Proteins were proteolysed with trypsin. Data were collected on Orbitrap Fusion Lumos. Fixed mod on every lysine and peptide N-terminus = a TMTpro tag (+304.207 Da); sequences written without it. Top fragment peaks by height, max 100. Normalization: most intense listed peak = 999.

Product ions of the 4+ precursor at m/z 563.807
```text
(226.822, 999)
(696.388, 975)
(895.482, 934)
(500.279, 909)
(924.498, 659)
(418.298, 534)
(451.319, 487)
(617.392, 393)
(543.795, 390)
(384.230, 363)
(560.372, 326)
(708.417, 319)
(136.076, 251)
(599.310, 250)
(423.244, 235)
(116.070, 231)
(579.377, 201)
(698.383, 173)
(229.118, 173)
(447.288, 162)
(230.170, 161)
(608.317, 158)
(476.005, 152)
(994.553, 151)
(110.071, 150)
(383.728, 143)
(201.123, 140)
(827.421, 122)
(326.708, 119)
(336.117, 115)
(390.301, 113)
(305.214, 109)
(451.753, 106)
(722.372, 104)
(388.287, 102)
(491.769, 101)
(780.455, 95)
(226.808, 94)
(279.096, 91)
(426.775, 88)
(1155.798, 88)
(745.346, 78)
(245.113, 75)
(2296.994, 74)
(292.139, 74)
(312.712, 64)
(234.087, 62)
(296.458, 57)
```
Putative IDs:
- LYDLDIESPGHEQK, very high, 99%
PTMs: only the fixed ones; Calculated mass: 2251.1982 Da; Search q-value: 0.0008; Residues whose order the peaks leave open: Y2-D3
Assigned peaks:
110.071: immonium H
136.076: immonium Y
201.123: internal-DL-28
229.118: internal-DL
279.096: internal-YD
292.139: internal-PGH
305.214: cleaved tag
390.301: a1
418.298: b1
423.244: y4^2
451.319: y1
451.753: y5^2
491.769: y6-17^2
500.279: y6^2
543.795: y7^2
579.377: y2
599.310: y8-18^2
608.317: y8^2
696.388: b3
708.417: y3
722.372: y10^2
827.421: y12-18^2
924.498: b5